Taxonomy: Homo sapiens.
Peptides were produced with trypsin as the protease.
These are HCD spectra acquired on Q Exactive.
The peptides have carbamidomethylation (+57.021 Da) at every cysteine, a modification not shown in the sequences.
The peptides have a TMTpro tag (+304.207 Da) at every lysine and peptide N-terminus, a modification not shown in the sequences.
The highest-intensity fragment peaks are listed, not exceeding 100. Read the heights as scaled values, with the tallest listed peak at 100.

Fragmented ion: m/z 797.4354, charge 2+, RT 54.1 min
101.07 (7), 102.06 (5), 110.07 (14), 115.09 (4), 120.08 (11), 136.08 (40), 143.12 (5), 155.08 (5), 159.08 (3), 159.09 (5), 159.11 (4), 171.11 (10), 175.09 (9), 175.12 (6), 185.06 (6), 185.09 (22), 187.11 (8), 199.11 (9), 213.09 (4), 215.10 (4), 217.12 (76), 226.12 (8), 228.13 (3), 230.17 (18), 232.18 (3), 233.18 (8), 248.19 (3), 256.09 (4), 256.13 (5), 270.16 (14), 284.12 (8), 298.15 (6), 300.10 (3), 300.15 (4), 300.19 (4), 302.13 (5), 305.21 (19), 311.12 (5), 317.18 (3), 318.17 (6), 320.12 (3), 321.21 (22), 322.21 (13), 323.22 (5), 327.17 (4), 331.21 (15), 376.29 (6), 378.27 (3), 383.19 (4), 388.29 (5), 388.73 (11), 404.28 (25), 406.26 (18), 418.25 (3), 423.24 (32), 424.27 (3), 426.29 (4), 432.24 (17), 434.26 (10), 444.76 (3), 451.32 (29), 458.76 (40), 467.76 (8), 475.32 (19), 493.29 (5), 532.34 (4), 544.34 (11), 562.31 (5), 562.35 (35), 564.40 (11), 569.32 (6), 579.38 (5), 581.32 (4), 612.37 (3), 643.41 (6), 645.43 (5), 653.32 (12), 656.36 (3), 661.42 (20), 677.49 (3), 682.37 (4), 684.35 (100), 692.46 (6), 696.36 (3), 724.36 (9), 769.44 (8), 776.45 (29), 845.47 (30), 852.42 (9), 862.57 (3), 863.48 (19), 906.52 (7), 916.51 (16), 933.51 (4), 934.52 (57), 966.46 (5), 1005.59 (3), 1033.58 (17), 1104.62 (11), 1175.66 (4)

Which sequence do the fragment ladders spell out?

The neutral mass of the precursor (m/z 797.4354, 2+) is 1592.856 Da.

b ladder, starting at 1.007 for a proton, read from the N-terminus:
b1 404.28: +403.27 = V with the terminal +304.21
b2 475.32: +71.04 = A
b3 562.35: +87.03 = S
b4 661.42: +99.07 = V
b5 776.45: +115.03 = D
b6 863.48: +87.03 = S
b7 934.52: +71.04 = A
b8 1033.58: +99.06 = V
b9 1104.62: +71.04 = A
b10 1175.66: +71.04 = A
Last b ion to whole peptide (MH+, less water): 400.19 = an unassigned stretch

Together the steps give VASVDSAVAA{400.19}, with each open stretch written as its mass.

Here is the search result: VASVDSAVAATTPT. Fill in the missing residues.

400.19: TTPT, 400.196 by calculation
Calculated mass 1592.858 Da; observed 1592.856 Da.

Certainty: 99%
Fragment matches:
217.12 y2
318.17 y3
404.28 b1
475.32 b2
562.35 b3
661.42 b4
776.45 b5
863.48 b6
934.52 b7
1033.58 b8
1104.62 b9
1175.66 b10
102.06 y1-H2O
199.11 y2-H2O
300.15 y3-H2O
544.34 b3-H2O
643.41 b4-H2O
845.47 b6-H2O
916.51 b7-H2O
376.29 a1
906.52 a7
1005.59 a8
284.12 internal SVD-H2O
302.13 internal SVD
305.21 tag ion